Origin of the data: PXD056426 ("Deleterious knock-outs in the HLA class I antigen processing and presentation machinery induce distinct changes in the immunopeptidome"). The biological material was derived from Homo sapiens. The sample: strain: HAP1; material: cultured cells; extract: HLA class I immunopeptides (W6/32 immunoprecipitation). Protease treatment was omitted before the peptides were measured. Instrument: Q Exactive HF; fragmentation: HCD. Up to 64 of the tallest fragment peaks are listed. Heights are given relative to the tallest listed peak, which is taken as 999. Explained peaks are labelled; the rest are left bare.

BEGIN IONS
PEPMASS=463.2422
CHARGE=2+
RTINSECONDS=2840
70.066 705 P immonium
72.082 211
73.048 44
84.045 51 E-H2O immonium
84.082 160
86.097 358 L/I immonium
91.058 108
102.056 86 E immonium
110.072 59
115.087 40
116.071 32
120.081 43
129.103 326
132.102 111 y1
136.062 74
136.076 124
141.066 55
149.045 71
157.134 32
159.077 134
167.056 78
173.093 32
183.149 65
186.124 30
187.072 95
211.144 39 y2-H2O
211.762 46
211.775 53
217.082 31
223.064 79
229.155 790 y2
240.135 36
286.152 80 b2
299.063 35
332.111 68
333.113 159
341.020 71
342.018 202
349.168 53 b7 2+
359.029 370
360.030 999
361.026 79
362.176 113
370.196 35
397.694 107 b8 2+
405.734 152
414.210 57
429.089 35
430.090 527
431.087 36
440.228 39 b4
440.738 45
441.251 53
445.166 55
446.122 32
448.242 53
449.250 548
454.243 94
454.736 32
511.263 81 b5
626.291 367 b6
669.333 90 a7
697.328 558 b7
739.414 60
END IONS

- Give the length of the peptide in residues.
  9 residues in total.

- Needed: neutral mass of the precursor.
  (m/z − 1.00728) × 2 = 924.470 Da.

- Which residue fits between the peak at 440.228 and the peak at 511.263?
  The gap is 71.035, which matches alanine (A), residue mass 71.037.

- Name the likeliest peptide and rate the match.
  REPGADAPL (very high, 99%)

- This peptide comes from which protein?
  Rho guanine nucleotide exchange factor 1 (ARHGEF1, Q92888), residues 336 to 344.

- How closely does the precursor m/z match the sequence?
  Calculated m/z: 463.2405; error: +3.6 ppm.

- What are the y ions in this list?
  y1 and y2.

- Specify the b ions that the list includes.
  b2, b4, b5, b6, b7 and b8.